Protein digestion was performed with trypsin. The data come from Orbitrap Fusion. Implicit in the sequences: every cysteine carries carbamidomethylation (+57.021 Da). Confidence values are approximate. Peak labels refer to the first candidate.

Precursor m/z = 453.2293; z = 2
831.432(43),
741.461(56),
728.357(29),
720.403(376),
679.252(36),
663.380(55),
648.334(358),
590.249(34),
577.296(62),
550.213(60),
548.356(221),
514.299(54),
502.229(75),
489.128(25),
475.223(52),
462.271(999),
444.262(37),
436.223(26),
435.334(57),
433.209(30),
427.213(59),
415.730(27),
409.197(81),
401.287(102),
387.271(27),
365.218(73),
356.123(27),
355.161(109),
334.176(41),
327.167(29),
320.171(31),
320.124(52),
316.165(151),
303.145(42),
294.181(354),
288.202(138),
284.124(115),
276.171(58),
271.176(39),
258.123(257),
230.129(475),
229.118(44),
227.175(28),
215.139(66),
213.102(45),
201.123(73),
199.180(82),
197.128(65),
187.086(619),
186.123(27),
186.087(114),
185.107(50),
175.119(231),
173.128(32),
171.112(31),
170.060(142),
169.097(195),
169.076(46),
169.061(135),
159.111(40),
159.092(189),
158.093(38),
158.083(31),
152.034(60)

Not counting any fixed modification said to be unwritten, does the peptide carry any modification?
No.

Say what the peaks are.
immonium W at 159.092, a2 at 230.129, b2 at 258.123, y2-H2O at 276.171, int ADP at 284.124, y2 at 294.181, int PAF at 316.165, int ADPA at 355.161, y3 at 365.218, y7-NH3++ at 409.197, y4-H2O at 444.262, y4 at 462.271, y5 at 577.296, y6 at 648.334

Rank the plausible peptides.
AWADPAFK - 99%

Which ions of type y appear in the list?
y2, y3, y4, y5 and y6.

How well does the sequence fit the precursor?
The computed m/z is 453.2294; the error is therefore -0.3 ppm.